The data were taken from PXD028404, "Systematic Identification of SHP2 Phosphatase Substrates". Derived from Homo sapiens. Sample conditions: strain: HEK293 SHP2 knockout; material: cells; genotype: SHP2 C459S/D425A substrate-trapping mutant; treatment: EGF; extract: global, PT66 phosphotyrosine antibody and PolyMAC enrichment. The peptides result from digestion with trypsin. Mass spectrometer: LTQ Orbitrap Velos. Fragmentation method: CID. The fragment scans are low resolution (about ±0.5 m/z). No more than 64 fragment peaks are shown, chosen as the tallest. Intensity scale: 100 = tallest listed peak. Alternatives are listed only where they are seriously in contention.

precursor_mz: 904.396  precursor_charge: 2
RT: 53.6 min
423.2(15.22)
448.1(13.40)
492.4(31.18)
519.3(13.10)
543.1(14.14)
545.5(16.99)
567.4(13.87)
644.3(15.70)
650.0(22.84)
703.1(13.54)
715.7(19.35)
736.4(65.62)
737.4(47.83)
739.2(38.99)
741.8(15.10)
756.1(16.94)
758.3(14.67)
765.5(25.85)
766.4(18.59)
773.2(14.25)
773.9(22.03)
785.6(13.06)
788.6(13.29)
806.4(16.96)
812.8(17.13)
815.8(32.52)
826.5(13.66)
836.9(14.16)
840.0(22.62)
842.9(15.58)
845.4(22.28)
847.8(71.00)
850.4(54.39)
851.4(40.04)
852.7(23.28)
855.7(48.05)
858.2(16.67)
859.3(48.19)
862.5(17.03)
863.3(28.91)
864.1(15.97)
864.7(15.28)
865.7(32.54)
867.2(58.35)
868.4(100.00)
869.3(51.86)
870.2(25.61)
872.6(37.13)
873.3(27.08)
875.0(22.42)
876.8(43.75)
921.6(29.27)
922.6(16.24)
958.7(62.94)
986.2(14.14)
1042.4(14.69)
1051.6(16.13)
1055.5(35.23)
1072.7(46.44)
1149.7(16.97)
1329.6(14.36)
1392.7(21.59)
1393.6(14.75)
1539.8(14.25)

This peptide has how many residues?
Residues: 15.

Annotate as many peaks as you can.
492.4 y4+; 736.4 y6+; 850.4 y7+; 921.6 y8+; 1149.7 y10+; 1392.7 y11+; 1539.8 y12+; 847.8 y14++; 758.3 b6+; 958.7 b8+; 1072.7 b9+; 922.6 y8+ iso1; 1393.6 y11+ iso1

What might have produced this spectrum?
NPGFY[+79.9663]VEANPM[+15.9949]PTFK (0.99)

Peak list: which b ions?
b6, b8 and b9.